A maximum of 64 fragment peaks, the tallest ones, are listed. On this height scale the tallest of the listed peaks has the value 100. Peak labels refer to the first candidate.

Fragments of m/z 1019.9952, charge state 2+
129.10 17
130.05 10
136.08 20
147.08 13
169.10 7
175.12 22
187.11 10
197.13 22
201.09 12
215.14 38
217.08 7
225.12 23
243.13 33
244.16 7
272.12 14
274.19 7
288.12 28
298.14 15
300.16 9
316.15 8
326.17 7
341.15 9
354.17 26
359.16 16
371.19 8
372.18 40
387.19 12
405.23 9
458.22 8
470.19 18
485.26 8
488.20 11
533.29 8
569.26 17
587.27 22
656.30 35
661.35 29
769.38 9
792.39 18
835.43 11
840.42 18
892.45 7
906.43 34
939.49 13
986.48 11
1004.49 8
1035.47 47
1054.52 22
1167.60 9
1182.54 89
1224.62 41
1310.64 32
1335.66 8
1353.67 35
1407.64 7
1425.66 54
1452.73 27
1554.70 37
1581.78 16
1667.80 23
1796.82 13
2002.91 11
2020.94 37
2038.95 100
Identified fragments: 175.12 y1, 274.19 y2, 405.23 y3, 533.29 y4, 661.35 y6, 792.39 y7, 906.43 y8, 1035.47 y9, 1182.54 y10, 1310.64 y11, 1425.66 y12, 1554.70 y13, 1667.80 y14, 1796.82 y15, 243.13 b2, 372.18 b3, 485.26 b4, 1004.49 b8, 1407.64 y12-H2O, 225.12 b2-H2O, 354.17 b3-H2O, 986.48 b8-H2O, 215.14 a2, 2038.95 precursor
Assignment: EIELEDKFENMGAQMVR [0.90]
Mods: none
Matched intensity: 53%
Cleavages seen: 14 of 16
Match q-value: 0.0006
Residues the ladder does not order: E1-I2, G12-A13

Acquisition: Digestion: trypsin. The data come from Q Exactive.